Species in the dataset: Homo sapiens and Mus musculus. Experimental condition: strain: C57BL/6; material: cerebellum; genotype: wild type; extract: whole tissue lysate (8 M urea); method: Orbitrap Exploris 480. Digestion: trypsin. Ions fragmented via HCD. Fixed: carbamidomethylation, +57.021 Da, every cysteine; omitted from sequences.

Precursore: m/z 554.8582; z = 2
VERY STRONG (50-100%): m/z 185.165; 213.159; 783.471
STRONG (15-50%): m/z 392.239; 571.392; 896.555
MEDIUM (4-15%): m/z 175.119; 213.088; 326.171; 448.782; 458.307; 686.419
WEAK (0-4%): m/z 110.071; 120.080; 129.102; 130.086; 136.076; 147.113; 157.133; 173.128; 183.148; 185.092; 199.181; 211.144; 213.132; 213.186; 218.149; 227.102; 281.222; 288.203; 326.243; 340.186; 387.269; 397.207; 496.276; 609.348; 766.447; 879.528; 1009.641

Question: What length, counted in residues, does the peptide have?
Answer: 10 residues.

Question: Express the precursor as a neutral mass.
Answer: The calculation (m/z − 1.00728) × 2 returns 1107.702 Da.

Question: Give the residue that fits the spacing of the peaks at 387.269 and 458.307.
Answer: They sit 71.038 apart, and that matches alanine (A) (residue mass 71.037).

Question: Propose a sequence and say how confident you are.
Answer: VILPDLAVLR
Confidence in the match: 0.99
Alternative assignments: n/a

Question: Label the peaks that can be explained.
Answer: y(1) 175.119, internal LP-CO 183.148, internal PD-CO 185.092, a(2) 185.165, internal LP 211.144, internal PD 213.088, b(2) 213.159, y(2) 288.203, internal LPD 326.171, b(3) 326.243, y(3) 387.269, y(7)++ 392.239, internal PDLA 397.207, y(8)++ 448.782, y(4) 458.307, internal PDLAV 496.276, y(5) 571.392, y(6) 686.419, y(7)-NH3 766.447, y(7) 783.471, y(8)-NH3 879.528, y(8) 896.555, y(9) 1009.641

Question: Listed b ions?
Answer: b2 and b3.

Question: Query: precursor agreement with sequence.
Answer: m/z calculated: 554.8581. Resulting error: +0.2 ppm.

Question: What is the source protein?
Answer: 1-phosphatidylinositol 4,5-bisphosphate phosphodiesterase beta-4 (PLCB4, Q15147, Homo sapiens), residues 762 to 771 (not unique: other genes encoding it, 1).

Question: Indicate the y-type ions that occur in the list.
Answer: y1, y2, y3, y4, y5, y6, y7, y8 and y9.